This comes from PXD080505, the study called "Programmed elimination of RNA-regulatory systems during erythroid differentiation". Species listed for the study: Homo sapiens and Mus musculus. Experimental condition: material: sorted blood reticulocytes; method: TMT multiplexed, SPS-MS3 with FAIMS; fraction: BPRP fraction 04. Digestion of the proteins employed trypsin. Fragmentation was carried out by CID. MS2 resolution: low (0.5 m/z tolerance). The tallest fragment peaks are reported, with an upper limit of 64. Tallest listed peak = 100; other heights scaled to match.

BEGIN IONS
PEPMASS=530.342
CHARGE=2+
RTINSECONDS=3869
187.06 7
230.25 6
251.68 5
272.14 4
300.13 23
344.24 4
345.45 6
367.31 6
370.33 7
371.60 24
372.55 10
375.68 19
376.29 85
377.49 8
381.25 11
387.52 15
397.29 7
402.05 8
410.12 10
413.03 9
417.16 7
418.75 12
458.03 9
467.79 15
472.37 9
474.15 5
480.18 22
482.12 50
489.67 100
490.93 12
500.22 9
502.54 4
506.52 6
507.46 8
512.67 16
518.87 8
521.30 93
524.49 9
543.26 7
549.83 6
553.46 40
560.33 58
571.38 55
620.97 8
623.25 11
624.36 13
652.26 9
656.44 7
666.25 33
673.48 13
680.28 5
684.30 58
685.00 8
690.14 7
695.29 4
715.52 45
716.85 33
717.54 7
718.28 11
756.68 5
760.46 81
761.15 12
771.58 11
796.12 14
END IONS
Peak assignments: y1 +K[TMT6plex] 376.29 | y3 +AL 560.33 | y4 +L 673.48 | y5 +S 760.46 | b2 +LW 300.13 | b4 +SL 500.22 | b5 +A 571.38 | b6 +L 684.30 | a2 272.14 | y2-NH3 or a4 472.37 | precursor-H2O 2+ 521.30
Peptide: LWSLALK[TMT6plex]
P(correct): 99%
Molecular formula: C49[13C]4H87N10[15N]O11; Intensity explained: 40%; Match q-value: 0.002; Taxon: Mus musculus; Precursor neutral mass: 1058.669 Da